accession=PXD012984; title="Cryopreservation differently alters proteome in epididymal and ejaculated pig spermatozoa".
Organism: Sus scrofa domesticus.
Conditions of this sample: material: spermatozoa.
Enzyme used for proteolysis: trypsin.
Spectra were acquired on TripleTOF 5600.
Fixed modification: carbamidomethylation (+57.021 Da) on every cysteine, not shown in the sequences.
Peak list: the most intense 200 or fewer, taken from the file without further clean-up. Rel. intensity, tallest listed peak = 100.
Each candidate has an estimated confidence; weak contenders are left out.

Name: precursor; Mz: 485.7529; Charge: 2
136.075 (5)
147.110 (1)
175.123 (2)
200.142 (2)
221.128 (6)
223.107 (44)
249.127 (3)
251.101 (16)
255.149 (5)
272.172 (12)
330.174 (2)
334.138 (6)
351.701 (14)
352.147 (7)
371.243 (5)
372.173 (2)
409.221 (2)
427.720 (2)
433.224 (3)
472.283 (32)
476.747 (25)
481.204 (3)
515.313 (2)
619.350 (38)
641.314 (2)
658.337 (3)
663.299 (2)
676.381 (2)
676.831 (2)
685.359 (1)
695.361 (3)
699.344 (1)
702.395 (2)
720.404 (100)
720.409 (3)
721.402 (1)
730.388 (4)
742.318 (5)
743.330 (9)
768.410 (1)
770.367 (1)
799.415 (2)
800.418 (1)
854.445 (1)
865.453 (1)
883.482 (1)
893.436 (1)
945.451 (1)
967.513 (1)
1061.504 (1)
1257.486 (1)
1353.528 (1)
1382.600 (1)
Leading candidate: SYTFTVPR
Estimated probability: 0.99
Modified residues: none | Elemental formula: C45H67N11O13 | Precursor error: -0.8 ppm | Cleavages seen: 6 of 7 | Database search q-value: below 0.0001 | Residues the ladder does not order: P7-R8
What each peak is: imm. Y at 136.075, a2 at 223.107, b2 at 251.101, y2-NH3 at 255.149, y2 at 272.172, b3-H2O at 334.138, y6-H2O 2+ at 351.701, b3 at 352.147, y3 at 371.243, y7-H2O 2+ at 433.224, y4 at 472.283, parent-H2O 2+ at 476.747, b4-H2O at 481.204, y5 at 619.350, b6 at 699.344, y6-H2O at 702.395, y6 at 720.404, y6 isotope at 721.402, y7-H2O at 865.453, y7 at 883.482